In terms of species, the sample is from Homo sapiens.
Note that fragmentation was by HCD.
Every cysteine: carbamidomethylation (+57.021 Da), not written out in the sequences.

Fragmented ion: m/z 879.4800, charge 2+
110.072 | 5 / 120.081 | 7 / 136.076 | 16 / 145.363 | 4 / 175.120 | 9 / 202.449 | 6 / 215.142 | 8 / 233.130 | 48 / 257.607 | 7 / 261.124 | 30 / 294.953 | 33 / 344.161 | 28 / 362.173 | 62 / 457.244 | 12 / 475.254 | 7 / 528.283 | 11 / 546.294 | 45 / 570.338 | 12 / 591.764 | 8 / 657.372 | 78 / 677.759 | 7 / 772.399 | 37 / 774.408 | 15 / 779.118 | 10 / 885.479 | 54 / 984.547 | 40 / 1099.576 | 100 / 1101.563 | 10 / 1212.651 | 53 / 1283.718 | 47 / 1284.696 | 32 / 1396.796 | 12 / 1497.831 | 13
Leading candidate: PYTLAIDVLDSPQAVR
Conf.: confident, 99%
Modified residues: none | Elemental formula: C79H128N20O25 | Monoisotopic mass: 1756.9359 Da | Protein: Tyrosine 3-monooxygenase (TH, P07101) | Taxon: Homo sapiens | Measured neutral mass: 1756.945 Da
Interpreted peaks: y1 = 175.12, y5 = 570.34, y6 = 657.37, y7 = 772.40, y8 = 885.48, y9 = 984.55, y10 = 1099.58, y11 = 1212.65, y12 = 1283.72, y13 = 1396.80, y14 = 1497.83, b2 = 261.12, b3 = 362.17, b4 = 475.25, b5 = 546.29, b7 = 774.41, b3-H2O = 344.16, b4-H2O = 457.24, b5-H2O = 528.28, a2 = 233.13, TL internal = 215.14, Imm-Y = 136.08